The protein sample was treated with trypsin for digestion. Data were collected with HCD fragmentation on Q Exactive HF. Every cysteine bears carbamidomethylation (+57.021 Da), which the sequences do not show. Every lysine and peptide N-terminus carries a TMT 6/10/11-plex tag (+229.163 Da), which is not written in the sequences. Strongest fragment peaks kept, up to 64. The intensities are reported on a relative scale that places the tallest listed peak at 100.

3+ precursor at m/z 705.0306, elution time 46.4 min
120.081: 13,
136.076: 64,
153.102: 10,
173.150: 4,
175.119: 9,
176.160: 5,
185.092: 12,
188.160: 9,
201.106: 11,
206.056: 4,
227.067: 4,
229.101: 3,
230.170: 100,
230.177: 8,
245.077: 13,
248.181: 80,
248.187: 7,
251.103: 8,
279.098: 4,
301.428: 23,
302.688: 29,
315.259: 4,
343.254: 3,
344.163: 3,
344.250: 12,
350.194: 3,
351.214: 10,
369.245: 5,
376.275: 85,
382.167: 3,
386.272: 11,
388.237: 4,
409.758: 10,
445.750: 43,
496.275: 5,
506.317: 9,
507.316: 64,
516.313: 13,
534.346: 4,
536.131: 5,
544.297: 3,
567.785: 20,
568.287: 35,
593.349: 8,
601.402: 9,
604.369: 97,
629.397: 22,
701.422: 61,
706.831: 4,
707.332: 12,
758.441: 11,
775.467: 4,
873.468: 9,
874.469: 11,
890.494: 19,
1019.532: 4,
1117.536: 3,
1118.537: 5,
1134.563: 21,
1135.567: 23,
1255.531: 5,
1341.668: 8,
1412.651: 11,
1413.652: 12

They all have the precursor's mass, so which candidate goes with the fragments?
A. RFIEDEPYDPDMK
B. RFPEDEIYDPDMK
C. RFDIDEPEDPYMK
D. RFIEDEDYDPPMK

D.

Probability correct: 0.99
Labelled peaks: imm. F = 120.081 | imm. Y = 136.076 | internal-PM-CO = 201.106 | internal-ED-H2O = 227.067 | internal-PM = 229.101 | whole tag = 230.170 | internal-ED = 245.077 | internal-DY-CO = 251.103 | internal-DY = 279.098 | y(3)++ = 302.688 | y(4)++ = 351.214 | y(1) = 376.275 | b(1) = 386.272 | b(4)++ = 388.237 | b(5)++ = 445.750 | y(2) = 507.316 | b(2)-NH3 = 516.313 | b(7)++ = 567.785 | y(3) = 604.369 | b(3)-NH3 = 629.397 | y(4) = 701.422 | b(9)++ = 706.831 | b(4)-NH3 = 758.441 | b(4) = 775.467 | b(5)-NH3 = 873.468 | b(5) = 890.494 | b(6) = 1019.532 | b(7)-NH3 = 1117.536 | b(7) = 1134.563 | b(7) 13C = 1135.567 | b(9) = 1412.651 | b(9) 13C = 1413.652